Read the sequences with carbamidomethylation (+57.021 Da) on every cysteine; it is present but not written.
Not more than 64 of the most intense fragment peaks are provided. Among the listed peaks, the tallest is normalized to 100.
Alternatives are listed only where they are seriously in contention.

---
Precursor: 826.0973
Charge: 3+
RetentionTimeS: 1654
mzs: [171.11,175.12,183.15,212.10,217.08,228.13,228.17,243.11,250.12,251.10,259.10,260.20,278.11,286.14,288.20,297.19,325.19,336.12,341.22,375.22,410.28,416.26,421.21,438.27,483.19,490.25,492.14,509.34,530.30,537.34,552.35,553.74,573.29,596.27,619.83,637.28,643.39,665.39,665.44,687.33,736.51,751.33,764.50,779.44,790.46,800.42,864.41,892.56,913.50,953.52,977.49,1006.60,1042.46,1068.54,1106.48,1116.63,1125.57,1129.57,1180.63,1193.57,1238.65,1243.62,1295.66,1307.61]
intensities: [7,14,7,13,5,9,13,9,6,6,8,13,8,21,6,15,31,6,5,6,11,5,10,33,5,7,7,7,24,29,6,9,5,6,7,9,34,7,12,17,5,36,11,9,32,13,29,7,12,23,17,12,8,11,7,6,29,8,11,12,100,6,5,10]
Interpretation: KVPGGLLVQNYNSELLNM[+15.9949]DDLK
Posterior probability: 99%
Modified residues: oxidation on M18; Formula: C108H178N28O36S; Theoretical neutral mass: 2475.2679 Da; Mass error: +0.9 ppm; Explained intensity: 44%; Bond coverage: 14 of 21; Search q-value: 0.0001; Protein: Bifunctional purine biosynthesis protein PurH (purH, A3DEU9); Organism: Acetivibrio thermocellus; Neutral mass: 2475.270 Da
Peaks accounted for: 212.10 is int(PGG), 228.13 is int(GGL), 228.17 is b2, 260.20 is y2, 325.19 is int(PGGL), 341.22 is int(LVQ), 375.22 is y3, 438.27 is b9-NH3 2+, 490.25 is y4, 492.14 is int(NM[+15.9949]DD), 537.34 is int(PGGLLV), 552.35 is b6, 573.29 is y5-CH4SO, 637.28 is y5, 687.33 is y6-CH4SO, 736.51 is a8, 751.33 is y6, 764.50 is b8, 800.42 is y7-CH4SO, 864.41 is y7, 892.56 is b9, 913.50 is y8-CH4SO, 977.49 is y8, 1006.60 is b10, 1129.57 is y10-CH4SO, 1193.57 is y10, 1243.62 is y11-CH4SO, 1307.61 is y11

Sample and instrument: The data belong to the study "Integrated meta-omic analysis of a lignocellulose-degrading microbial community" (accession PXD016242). Conditions of this sample: organism: SEM1b microbial consortium (Ruminiclostridium thermocellum, Coprothermobacter proteolyticus, Methanothermobacter thermautotrophicus and others); material: cells from culture; medium: spruce cellulose medium; time: 18 h. Digestion protease: trypsin. How were the spectra acquired? On Q Exactive, using HCD.